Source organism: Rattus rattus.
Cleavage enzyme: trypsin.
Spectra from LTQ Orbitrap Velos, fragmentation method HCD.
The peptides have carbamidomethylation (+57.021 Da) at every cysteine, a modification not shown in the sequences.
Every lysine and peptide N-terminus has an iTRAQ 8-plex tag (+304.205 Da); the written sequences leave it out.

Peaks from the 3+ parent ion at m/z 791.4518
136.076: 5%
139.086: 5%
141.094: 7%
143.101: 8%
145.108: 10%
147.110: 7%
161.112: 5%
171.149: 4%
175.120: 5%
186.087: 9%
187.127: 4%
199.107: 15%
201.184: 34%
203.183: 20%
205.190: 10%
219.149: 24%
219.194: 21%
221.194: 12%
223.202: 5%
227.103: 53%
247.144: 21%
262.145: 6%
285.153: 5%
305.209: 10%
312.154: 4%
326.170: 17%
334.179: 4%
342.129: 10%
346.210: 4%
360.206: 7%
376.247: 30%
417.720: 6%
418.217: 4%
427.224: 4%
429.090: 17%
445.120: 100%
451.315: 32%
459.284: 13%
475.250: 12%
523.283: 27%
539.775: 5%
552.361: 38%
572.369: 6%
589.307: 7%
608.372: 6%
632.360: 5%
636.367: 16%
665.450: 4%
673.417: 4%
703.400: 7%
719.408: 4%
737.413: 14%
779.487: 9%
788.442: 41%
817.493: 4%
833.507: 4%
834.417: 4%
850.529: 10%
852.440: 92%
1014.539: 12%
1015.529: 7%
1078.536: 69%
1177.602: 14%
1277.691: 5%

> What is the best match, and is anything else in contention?
AM(ox)ITDPEVVFVANLTK
Est. probability: 0.99

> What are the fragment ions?
285.153 -> internal-VAN, 305.209 -> whole tag, 326.170 -> internal-PEV, 342.129 -> internal-DPE, 346.210 -> internal-VVF, 376.247 -> b1, 427.224 -> internal-ITDP, 451.315 -> y1, 459.284 -> b2-CH4SO, 475.250 -> internal-EVVF, 523.283 -> b2, 552.361 -> y2, 572.369 -> b3-CH4SO, 608.372 -> a3, 636.367 -> b3, 665.450 -> y3, 673.417 -> b4-CH4SO, 719.408 -> b4-H2O, 737.413 -> b4, 779.487 -> y4, 788.442 -> b5-CH4SO, 833.507 -> y5-NH3, 834.417 -> b5-H2O, 850.529 -> y5, 852.440 -> b5, 1014.539 -> b7-CH4SO, 1015.529 -> b7-CH4SO 13C, 1078.536 -> b7, 1177.602 -> b8

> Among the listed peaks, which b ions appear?
b1, b2, b3, b4, b5, b7 and b8.

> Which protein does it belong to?
Vacuolar protein sorting 13 homolog C (Vps13c, A0A8I5ZMR7, Rattus norvegicus), residues 2079 to 2094.

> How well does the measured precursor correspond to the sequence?
Expected m/z 791.4500; deviation +2.2 ppm.

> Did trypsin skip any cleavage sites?
None present.